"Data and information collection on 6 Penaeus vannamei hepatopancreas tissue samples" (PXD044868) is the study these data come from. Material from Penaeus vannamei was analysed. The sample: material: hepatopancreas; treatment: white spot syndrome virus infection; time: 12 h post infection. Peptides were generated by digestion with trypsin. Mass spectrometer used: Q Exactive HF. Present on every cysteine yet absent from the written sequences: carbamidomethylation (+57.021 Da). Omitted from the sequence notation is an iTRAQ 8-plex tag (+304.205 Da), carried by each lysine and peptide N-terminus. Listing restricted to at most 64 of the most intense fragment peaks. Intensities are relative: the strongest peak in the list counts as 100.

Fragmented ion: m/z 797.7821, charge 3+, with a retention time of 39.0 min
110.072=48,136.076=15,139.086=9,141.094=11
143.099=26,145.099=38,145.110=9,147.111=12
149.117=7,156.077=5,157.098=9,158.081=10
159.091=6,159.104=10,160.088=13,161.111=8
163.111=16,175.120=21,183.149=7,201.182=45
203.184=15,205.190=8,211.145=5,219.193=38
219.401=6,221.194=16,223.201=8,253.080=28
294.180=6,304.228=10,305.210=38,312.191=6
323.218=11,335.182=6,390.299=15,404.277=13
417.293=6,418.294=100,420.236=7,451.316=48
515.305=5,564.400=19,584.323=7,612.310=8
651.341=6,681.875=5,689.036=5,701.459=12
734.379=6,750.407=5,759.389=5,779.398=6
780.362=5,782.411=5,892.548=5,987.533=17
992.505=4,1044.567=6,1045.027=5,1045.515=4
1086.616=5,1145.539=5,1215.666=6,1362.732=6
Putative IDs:
1. IPLTYHFEEQQHLK (0.99)
Formula: C97[13C]14H171N27[15N]2O29 | Calculated monoisotopic mass: 2390.3208 Da | Error: +1.5 ppm | Backbone bonds with an ion: 8 of 13 | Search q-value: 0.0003 | Neutral mass: 2390.324 Da
Fragment assignments:
110.072=48 (imm. H),136.076=15 (imm. Y),139.086=9 (?),141.094=11 (?)
143.099=26 (?),145.099=38 (?),145.110=9 (?),147.111=12 (?)
149.117=7 (?),156.077=5 (?),157.098=9 (?),158.081=10 (?)
159.091=6 (?),159.104=10 (?),160.088=13 (?),161.111=8 (?)
163.111=16 (?),175.120=21 (?),183.149=7 (?),201.182=45 (?)
203.184=15 (?),205.190=8 (?),211.145=5 (?),219.193=38 (?)
219.401=6 (?),221.194=16 (?),223.201=8 (?),253.080=28 (?)
294.180=6 (int PLT-H2O),304.228=10 (?),305.210=38 (?),312.191=6 (int PLT)
323.218=11 (?),335.182=6 (?),390.299=15 (a1),404.277=13 (?)
417.293=6 (?),418.294=100 (b1),420.236=7 (?),451.316=48 (y1)
515.305=5 (b6²⁺),564.400=19 (y2),584.323=7 (?),612.310=8 (int PLTYH)
651.341=6 (?),681.875=5 (y8²⁺),689.036=5 (?),701.459=12 (y3)
734.379=6 (?),750.407=5 (y9²⁺),759.389=5 (?),779.398=6 (?)
780.362=5 (?),782.411=5 (?),892.548=5 (b5),987.533=17 (y13²⁺)
992.505=4 (?),1044.567=6 (?),1045.027=5 (?),1045.515=4 (?)
1086.616=5 (y6),1145.539=5 (?),1215.666=6 (y7),1362.732=6 (y8)